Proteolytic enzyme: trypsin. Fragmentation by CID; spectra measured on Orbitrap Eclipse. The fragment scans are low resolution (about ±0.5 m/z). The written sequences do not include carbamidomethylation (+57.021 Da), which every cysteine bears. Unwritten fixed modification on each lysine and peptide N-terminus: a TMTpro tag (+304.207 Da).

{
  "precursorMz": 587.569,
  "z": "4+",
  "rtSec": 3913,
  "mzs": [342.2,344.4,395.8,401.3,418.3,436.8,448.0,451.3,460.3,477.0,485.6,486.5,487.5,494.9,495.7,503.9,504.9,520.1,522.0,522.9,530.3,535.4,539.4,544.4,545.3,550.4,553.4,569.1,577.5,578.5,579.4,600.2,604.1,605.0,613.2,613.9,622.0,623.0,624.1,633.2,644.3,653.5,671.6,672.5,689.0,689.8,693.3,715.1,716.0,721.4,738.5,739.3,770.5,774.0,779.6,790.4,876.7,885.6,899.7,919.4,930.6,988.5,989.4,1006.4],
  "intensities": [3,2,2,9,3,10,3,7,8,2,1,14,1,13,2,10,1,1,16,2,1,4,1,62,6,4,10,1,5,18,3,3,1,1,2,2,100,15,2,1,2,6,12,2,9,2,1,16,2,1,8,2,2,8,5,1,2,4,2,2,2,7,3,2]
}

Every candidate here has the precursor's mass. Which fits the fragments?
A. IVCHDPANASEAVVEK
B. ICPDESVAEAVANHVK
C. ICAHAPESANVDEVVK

B, peptide ICPDESVAEAVANHVK. The b and y ion matches total 4 for A, 22 for B and 9 for C.

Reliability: 0.99
Explained peaks:
| m/z | ion |
|---|---|
| 401.3 | y4²⁺ |
| 418.3 | b1 |
| 436.8 | y5²⁺ |
| 451.3 | y1 |
| 486.5 | y6²⁺ |
| 503.9 | b6²⁺ |
| 522.0 | y7²⁺ |
| 553.4 | b7²⁺ |
| 578.5 | b2 |
| 579.4 | b2+i |
| 622.0 | y9²⁺ |
| 653.5 | b9²⁺ |
| 671.6 | y10²⁺ |
| 689.0 | b10²⁺ |
| 715.1 | y11²⁺ |
| 738.5 | b11²⁺ |
| 774.0 | b12²⁺ |
| 779.6 | y12²⁺ |
| 885.6 | y14²⁺ |
| 919.4 | b5 |
| 988.5 | b6-H2O |
| 989.4 | b6-H2O+i |
| 1006.4 | b6 |